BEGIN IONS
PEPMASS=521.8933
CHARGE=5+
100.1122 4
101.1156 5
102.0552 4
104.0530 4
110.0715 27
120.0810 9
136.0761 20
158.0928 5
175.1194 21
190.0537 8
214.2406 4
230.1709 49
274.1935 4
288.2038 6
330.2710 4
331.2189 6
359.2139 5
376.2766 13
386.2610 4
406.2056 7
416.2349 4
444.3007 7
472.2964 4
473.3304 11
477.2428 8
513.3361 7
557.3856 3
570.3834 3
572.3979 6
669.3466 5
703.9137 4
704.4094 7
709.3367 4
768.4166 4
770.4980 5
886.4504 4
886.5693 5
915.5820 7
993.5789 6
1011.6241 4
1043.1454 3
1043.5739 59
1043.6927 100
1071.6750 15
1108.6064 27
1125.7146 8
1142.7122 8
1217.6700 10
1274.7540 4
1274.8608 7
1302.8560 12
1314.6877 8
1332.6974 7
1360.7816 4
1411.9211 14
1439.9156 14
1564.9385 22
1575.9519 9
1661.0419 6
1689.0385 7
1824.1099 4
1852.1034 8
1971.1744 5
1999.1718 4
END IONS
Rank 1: [+229.1629]-ENYK[+229.1629]DHSMAPSLK[+229.1629]ELR
Reliability: 0.99
Matched intensity: 33%; Bonds covered: 10 of 15; Order not shown by the fragments: N2-K4, P10-S11, L12-E14
Fragment assignments: 230.1709 -> intact tag, 110.0715 -> immonium H, 1108.6064 -> b5, 175.1194 -> y1, 136.0761 -> immonium Y, 1071.6750 -> y7, 1142.7122 -> y8, 1314.6877 -> b7-H2O, 1332.6974 -> b7, 444.3007 -> y5^2, 331.2189 -> a1, 288.2038 -> y2, 993.5789 -> b4, 359.2139 -> b1, 158.0928 -> y1-NH3, 102.0552 -> immonium E, 104.0530 -> immonium M, 1360.7816 -> y10

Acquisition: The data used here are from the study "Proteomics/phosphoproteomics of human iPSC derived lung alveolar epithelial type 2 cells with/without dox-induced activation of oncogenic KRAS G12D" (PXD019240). The sample material stems from Homo sapiens. Sample details: strain: iPSC line with NKX2-1 GFP and SFTPC tdTomato reporters; material: iPSC-derived alveolar epithelial type 2 cells; genotype: doxycycline-inducible KRAS G12D in AAVS1; extract: whole proteome; tmt mix: doxycycline vs vehicle. Peptides were generated by digestion with trypsin. The instrument used was Q Exactive HF-X. Charge deconvolution was applied to those fragments whose charge was readable.